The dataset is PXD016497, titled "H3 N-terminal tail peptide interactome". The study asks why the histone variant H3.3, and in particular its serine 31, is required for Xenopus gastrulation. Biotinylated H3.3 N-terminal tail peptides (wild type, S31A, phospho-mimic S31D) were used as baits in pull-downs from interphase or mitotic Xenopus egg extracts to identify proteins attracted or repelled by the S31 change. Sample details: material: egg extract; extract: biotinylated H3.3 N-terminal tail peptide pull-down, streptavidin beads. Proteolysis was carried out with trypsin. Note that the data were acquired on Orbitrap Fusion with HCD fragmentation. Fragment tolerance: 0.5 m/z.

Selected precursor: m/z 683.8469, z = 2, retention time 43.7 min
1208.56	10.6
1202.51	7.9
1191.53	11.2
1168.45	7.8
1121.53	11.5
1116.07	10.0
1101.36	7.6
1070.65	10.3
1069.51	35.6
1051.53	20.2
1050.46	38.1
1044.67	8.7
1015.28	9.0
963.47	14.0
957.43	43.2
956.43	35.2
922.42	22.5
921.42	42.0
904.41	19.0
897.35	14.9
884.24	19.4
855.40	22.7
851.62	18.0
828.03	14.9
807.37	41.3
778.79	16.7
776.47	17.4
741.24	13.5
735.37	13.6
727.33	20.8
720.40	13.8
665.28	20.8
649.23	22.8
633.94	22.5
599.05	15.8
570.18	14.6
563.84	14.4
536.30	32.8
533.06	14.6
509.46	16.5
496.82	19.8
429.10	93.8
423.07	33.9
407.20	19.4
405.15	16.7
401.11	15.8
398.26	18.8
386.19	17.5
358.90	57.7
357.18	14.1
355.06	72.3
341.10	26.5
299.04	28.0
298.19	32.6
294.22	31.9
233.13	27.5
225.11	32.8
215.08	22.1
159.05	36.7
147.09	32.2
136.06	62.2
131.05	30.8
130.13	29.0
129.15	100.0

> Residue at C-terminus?
It is lysine (K).

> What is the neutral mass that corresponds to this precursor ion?
Taking the proton mass 1.00728 off the m/z and then multiplying by 2 gives 1365.679 Da.

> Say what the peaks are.
131.05 is a2; 147.09 is y1; 159.05 is b2; 294.22 is y2; 405.15 is y3-H2O; 423.07 is y3; 536.30 is y4; 649.23 is y5; 720.40 is y6; 807.37 is y7; 904.41 is y8-NH3; 921.42 is y8; 922.42 is y8 13C; 1050.46 is y9; 1051.53 is y9 13C; 1121.53 is y10; 1191.53 is y11-NH3; 1202.51 is b12-H2O; 1208.56 is y11

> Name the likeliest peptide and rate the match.
GTSAENSALIEFK
Assignment confidence: 99%
Runners-up: none found

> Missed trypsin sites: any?
Zero.